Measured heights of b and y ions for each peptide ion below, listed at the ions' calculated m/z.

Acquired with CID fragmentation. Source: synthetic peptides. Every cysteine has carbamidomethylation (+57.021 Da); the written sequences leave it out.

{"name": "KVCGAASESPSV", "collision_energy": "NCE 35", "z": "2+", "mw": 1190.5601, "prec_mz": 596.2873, "peaks": [[205.118, 4, "y2"], [228.171, 1, "b2"], [294.152, 1, "b6 2+"], [302.171, 53, "y3"], [337.668, 1, "b7 2+"], [388.201, 5, "b3"], [389.203, 23, "y4"], [402.189, 1, "b8 2+"], [445.223, 2, "b4"], [445.705, 2, "b9 2+"], [494.232, 6, "b10 2+"], [516.260, 14, "b5"], [518.246, 3, "y5"], [537.748, 23, "b11 2+"], [587.297, 72, "b6"], [605.278, 6, "y6"], [674.329, 7, "b7"], [676.315, 11, "y7"], [747.352, 1, "y8"], [803.372, 35, "b8"], [804.373, 16, "y9"], [890.404, 100, "b9"], [964.404, 7, "y10"], [987.456, 1, "b10"], [1063.472, 1, "y11"], [1074.488, 3, "b11"]]}

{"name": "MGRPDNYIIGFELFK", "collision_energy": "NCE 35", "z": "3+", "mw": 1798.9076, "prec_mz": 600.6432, "peaks": [[173.089, 1, "b3 2+"], [204.136, 1, "y3 2+"], [279.129, 1, "b5 2+"], [294.181, 3, "y2"], [336.150, 1, "b6 2+"], [342.192, 1, "y5 2+"], [345.170, 1, "b3"], [370.703, 1, "y6 2+"], [407.265, 1, "y3"], [417.682, 16, "b7 2+"], [427.245, 26, "y7 2+"], [442.223, 1, "b4"], [474.224, 100, "b8 2+"], [483.787, 7, "y8 2+"], [530.766, 68, "b9 2+"], [536.308, 3, "y4"], [557.250, 2, "b5"], [559.277, 16, "b10 2+"], [565.318, 2, "y9 2+"], [622.340, 1, "y10 2+"], [632.811, 3, "b11 2+"], [671.293, 2, "b6"], [679.853, 1, "y11 2+"], [683.376, 13, "y5"], [697.332, 4, "b12 2+"], [728.380, 1, "y12 2+"], [740.398, 61, "y6"], [753.874, 5, "b13 2+"], [806.430, 2, "y13 2+"], [827.408, 11, "b14 2+"], [834.356, 21, "b7"], [853.482, 73, "y7"], [947.440, 25, "b8"], [966.566, 4, "y8"], [1060.524, 1, "b9"], [1129.629, 1, "y9"], [1264.614, 1, "b11"]]}

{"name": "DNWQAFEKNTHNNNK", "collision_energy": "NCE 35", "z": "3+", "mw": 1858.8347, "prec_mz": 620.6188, "peaks": [[188.103, 1, "y3 2+"], [230.077, 10, "b2"], [245.124, 2, "y4 2+"], [261.156, 3, "y2"], [313.654, 4, "y5 2+"], [364.178, 5, "y6 2+"], [375.199, 3, "y3"], [416.156, 9, "b3"], [421.199, 6, "y7 2+"], [485.247, 22, "y8 2+"], [489.242, 14, "y4"], [510.233, 6, "b8 2+"], [549.768, 13, "y9 2+"], [567.254, 15, "b9 2+"], [623.302, 1, "y10 2+"], [626.300, 5, "y5"], [658.821, 85, "y11 2+"], [686.307, 6, "b11 2+"], [722.850, 71, "y12 2+"], [727.348, 8, "y6"], [743.329, 12, "b12 2+"], [762.321, 9, "b6"], [800.350, 9, "b13 2+"], [815.890, 100, "y13 2+"], [841.391, 10, "y7"], [857.372, 15, "b14 2+"], [891.363, 3, "b7"], [969.486, 4, "y8"], [1019.458, 1, "b8"], [1098.529, 1, "y9"], [1133.501, 1, "b9"], [1234.549, 1, "b10"], [1245.597, 1, "y10"], [1316.634, 1, "y11"], [1371.608, 1, "b11"], [1444.693, 1, "y12"]]}

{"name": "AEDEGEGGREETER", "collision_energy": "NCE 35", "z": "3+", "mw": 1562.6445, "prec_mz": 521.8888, "peaks": [[175.119, 1, "y1"], [201.087, 12, "b2"], [203.108, 1, "y3 2+"], [304.162, 1, "y2"], [316.114, 2, "b3"], [332.151, 1, "y5 2+"], [405.209, 1, "y3"], [410.201, 1, "y6 2+"], [438.712, 1, "y7 2+"], [445.157, 4, "b4"], [451.186, 1, "b9 2+"], [467.223, 9, "y8 2+"], [531.744, 3, "y9 2+"], [534.252, 1, "y4"], [560.255, 27, "y10 2+"], [580.229, 1, "b11 2+"], [624.776, 6, "y11 2+"], [631.221, 1, "b6"], [663.294, 1, "y5"], [682.290, 100, "y12 2+"], [688.242, 1, "b7"], [695.274, 1, "b13 2+"], [745.263, 1, "b8"], [746.811, 5, "y13 2+"], [876.417, 1, "y7"], [901.365, 1, "b9"], [933.438, 1, "y8"], [1030.407, 1, "b10"], [1119.503, 1, "y10"], [1248.545, 1, "y11"]]}

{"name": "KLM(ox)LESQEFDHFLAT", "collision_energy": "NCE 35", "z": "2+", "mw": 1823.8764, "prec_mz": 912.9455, "peaks": [[389.222, 1, "b3"], [451.255, 1, "y4"], [488.244, 1, "b8 2+"], [490.230, 1, "y8 2+"], [502.306, 2, "b4"], [554.259, 1, "y9 2+"], [588.314, 5, "y5"], [619.292, 1, "b10 2+"], [631.348, 5, "b5"], [662.296, 1, "y11 2+"], [687.822, 16, "b11 2+"], [703.341, 2, "y6"], [718.380, 2, "b6"], [761.356, 52, "b12 2+"], [792.356, 2, "y13 2+"], [817.898, 100, "b13 2+"], [846.439, 5, "b7"], [848.898, 1, "y14 2+"], [850.409, 6, "y7"], [853.416, 100, "b14 2+"], [975.482, 5, "b8"], [979.452, 3, "y8"], [1107.510, 1, "y9"], [1122.550, 5, "b9"], [1194.543, 7, "y10"], [1237.577, 12, "b10"], [1323.585, 3, "y11"], [1374.636, 5, "b11"], [1436.669, 2, "y12"], [1521.704, 1, "b12"], [1583.705, 1, "y13"], [1634.788, 1, "b13"], [1696.789, 1, "y14"]]}

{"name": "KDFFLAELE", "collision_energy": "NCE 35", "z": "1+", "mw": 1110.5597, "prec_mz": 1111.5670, "peaks": [[390.187, 1, "y3"], [391.198, 1, "b3"], [461.224, 2, "y4"], [538.266, 3, "b4"], [574.308, 2, "y5"], [651.350, 13, "b5"], [721.377, 5, "y6"], [722.387, 20, "b6"], [851.430, 47, "b7"], [868.445, 2, "y7"], [964.514, 100, "b8"], [983.472, 1, "y8"]]}

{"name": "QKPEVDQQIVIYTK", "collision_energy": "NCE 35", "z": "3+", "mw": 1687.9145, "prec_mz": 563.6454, "peaks": [[242.132, 2, "b4 2+"], [248.160, 6, "y2"], [257.161, 2, "b2"], [262.658, 1, "y4 2+"], [291.666, 1, "b5 2+"], [312.192, 4, "y5 2+"], [349.179, 3, "b6 2+"], [354.214, 1, "b3"], [368.734, 6, "y6 2+"], [411.224, 25, "y3"], [413.209, 10, "b7 2+"], [477.238, 31, "b8 2+"], [483.256, 3, "b4"], [496.792, 22, "y8 2+"], [524.308, 46, "y4"], [533.780, 59, "b9 2+"], [554.306, 30, "y9 2+"], [582.325, 3, "b5"], [583.314, 14, "b10 2+"], [603.840, 2, "y10 2+"], [623.376, 100, "y5"], [639.856, 16, "b11 2+"], [668.361, 1, "y11 2+"], [697.352, 13, "b6"], [716.888, 20, "y12 2+"], [721.388, 7, "b12 2+"], [736.460, 47, "y6"], [771.912, 5, "b13 2+"], [780.935, 5, "y13 2+"], [825.410, 7, "b7"], [864.519, 14, "y7"], [953.469, 5, "b8"], [992.578, 3, "y8"], [1066.553, 1, "b9"], [1107.604, 1, "y9"], [1165.621, 1, "b10"], [1206.673, 1, "y10"]]}

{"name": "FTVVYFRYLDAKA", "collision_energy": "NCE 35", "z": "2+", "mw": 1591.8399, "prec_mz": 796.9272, "peaks": [[249.123, 1, "b2"], [289.187, 21, "y3"], [348.192, 3, "b3"], [404.214, 7, "y4"], [447.260, 4, "b4"], [457.250, 1, "b7 2+"], [492.269, 1, "y8 2+"], [517.298, 2, "y5"], [573.801, 2, "y9 2+"], [595.324, 1, "b9 2+"], [610.324, 2, "b5"], [623.335, 8, "y10 2+"], [652.837, 2, "b10 2+"], [672.869, 13, "y11 2+"], [680.361, 5, "y6"], [688.356, 2, "b11 2+"], [723.393, 6, "y12 2+"], [752.403, 3, "b12 2+"], [757.392, 2, "b6"], [836.462, 9, "y7"], [913.493, 11, "b7"], [983.531, 23, "y8"], [1076.556, 7, "b8"], [1146.594, 34, "y9"], [1189.641, 35, "b9"], [1245.663, 14, "y10"], [1304.667, 100, "b10"], [1344.731, 5, "y11"], [1375.704, 48, "b11"], [1445.779, 1, "y12"], [1503.799, 1, "b12"]]}

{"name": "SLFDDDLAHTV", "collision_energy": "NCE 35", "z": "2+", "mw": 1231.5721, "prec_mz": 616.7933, "peaks": [[201.123, 6, "b2"], [219.134, 6, "y2"], [328.174, 3, "y6 2+"], [348.192, 4, "b3"], [356.193, 12, "y3"], [427.230, 14, "y4"], [443.201, 3, "y8 2+"], [507.730, 4, "b9 2+"], [516.735, 40, "y9 2+"], [540.314, 13, "y5"], [558.254, 100, "b10 2+"], [573.277, 18, "y10 2+"], [578.246, 13, "b5"], [655.341, 5, "y6"], [693.273, 5, "b6"], [770.368, 12, "y7"], [806.357, 7, "b7"], [877.394, 6, "b8"], [885.395, 19, "y8"], [1014.453, 10, "b9"], [1032.463, 30, "y9"], [1115.500, 3, "b10"], [1145.547, 1, "y10"]]}

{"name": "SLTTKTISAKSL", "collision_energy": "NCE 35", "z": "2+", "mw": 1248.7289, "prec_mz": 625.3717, "peaks": [[201.123, 15, "b2"], [219.134, 24, "y2"], [302.171, 10, "b3"], [309.695, 1, "y6 2+"], [347.229, 18, "y3"], [373.226, 5, "b7 2+"], [403.219, 8, "b4"], [418.266, 8, "y4"], [424.266, 3, "y8 2+"], [452.261, 3, "b9 2+"], [474.790, 17, "y9 2+"], [505.298, 38, "y5"], [516.308, 18, "b10 2+"], [525.314, 45, "y10 2+"], [531.314, 10, "b5"], [559.824, 100, "b11 2+"], [581.856, 22, "y11 2+"], [618.382, 6, "y6"], [632.361, 6, "b6"], [719.430, 46, "y7"], [745.445, 16, "b7"], [832.477, 19, "b8"], [847.525, 11, "y8"], [903.515, 36, "b9"], [948.572, 16, "y9"], [1031.609, 35, "b10"], [1049.620, 17, "y10"], [1118.642, 1, "b11"]]}

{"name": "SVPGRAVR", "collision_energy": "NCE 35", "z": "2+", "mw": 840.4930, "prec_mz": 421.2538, "peaks": [[175.119, 14, "y1"], [187.108, 5, "b2"], [249.145, 1, "b5 2+"], [251.166, 1, "y4 2+"], [274.187, 1, "y2"], [279.677, 1, "y5 2+"], [284.160, 1, "b3"], [328.204, 100, "y6 2+"], [334.198, 1, "b7 2+"], [341.182, 1, "b4"], [345.224, 4, "y3"], [377.738, 4, "y7 2+"], [497.283, 1, "b5"], [501.326, 1, "y4"], [558.347, 2, "y5"], [568.320, 2, "b6"], [655.400, 22, "y6"], [667.389, 18, "b7"], [754.468, 1, "y7"]]}